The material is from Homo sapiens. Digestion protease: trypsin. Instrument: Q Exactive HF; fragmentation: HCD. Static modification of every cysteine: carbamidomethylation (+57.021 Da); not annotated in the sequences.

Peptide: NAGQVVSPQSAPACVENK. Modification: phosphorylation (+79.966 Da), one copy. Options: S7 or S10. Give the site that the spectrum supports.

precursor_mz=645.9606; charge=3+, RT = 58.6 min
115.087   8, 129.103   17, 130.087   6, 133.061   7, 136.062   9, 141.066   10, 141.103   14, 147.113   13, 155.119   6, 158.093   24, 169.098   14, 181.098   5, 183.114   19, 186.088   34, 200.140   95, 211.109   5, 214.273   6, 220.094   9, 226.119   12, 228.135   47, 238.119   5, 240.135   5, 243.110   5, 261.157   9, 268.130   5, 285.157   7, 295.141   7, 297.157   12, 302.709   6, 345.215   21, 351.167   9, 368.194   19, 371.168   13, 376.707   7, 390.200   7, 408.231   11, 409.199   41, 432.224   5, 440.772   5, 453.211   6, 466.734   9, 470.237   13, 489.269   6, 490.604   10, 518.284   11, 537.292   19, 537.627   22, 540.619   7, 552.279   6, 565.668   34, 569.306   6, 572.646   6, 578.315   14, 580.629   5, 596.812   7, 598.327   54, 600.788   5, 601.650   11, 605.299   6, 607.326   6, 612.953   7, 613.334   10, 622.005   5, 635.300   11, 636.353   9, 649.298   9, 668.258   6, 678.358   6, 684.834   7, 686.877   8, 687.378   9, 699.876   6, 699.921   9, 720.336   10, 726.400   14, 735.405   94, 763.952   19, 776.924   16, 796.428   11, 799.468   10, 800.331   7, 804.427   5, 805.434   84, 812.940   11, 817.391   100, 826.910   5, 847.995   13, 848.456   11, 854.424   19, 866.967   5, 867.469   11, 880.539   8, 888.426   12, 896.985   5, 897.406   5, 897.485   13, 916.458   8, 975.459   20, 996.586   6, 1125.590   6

The site is S7: NAGQVVS[+79.9663]PQSAPACVENK. Supporting ion data: y(11)^2 at 600.788 and y(9) at 975.459. Fit: S7, not S10.

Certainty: 0.99
Peak annotations: 129.103 (y(1)-18), 130.087 (y(1)-17), 147.113 (y(1)), 158.093 (a(2)), 186.088 (b(2)), 240.135 (int. APA), 243.110 (b(3)), 261.157 (y(2)), 285.157 (int. GQV), 371.168 (b(4)), 390.200 (y(3)), 409.199 (y(7)^2), 453.211 (b(5)-17), 470.237 (b(5)), 489.269 (y(4)), 552.279 (b(6)-17), 569.306 (b(6)), 600.788 (y(11)^2), 635.300 (y(12)-98^2), 649.298 (y(5)), 684.834 (y(13)-98^2), 720.336 (y(6)), 817.391 (y(7)), 826.910 (y(16)-98^2), 888.426 (y(8)), 975.459 (y(9))